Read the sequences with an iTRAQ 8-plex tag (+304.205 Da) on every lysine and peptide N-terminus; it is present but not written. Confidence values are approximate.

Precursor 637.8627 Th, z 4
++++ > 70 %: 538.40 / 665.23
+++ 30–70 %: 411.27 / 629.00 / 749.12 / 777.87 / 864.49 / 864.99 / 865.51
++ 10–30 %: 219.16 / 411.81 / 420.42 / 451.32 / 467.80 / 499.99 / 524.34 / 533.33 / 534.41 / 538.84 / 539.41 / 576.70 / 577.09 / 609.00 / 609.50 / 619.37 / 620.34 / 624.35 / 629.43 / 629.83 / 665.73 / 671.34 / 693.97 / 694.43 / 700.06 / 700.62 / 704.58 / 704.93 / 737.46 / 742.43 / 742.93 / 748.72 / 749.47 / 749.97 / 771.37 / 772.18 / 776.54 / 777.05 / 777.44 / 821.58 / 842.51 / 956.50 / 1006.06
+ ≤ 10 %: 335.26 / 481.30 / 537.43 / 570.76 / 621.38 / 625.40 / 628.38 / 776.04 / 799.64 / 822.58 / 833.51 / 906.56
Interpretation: N[+0.9840]GFIQSLKDDPSVSK
Estimated confidence: good
Other possibilities: nothing close
Formula: C92[13C]21H186N27[15N]3O35 | Calculated monoisotopic mass: 2547.4312 Da | Intensity explained: 30% | Bond coverage: 9 of 14 | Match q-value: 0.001 | Source protein: Immunoglobulin G-binding protein A (spa, P38507) | Protein positions: 297-311 | Organism: Staphylococcus aureus | Stretches of unproven order: N1-F3, S6-L7, P11-S12
Identified fragments: 411.27 y5²⁺ | 451.32 y1 | 533.33 b7²⁺ or y9³⁺ | 538.40 y2 | 624.35 b3 | 737.46 b4 | 742.43 y8²⁺ | 749.47 b8²⁺ | 821.58 y5 | 822.58 y5 M+1 | 842.51 y10²⁺ | 864.49 b10²⁺ | 906.56 y11²⁺ | 956.50 b12²⁺ | 1006.06 b13²⁺

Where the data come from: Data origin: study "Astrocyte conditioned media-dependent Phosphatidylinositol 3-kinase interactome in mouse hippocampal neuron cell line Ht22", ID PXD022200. The sample comes from Mus musculus. Sample conditions: strain: Ht22; material: cells; extract: PI3K p85 immunoprecipitate; mixed channels: astrocyte conditioned media x3, cell-free media x3, blocking-peptide negative control. Protein cleavage by trypsin. Recorded with CID fragmentation (instrument: Orbitrap Fusion). Fragment m/z values are accurate only to about 0.5.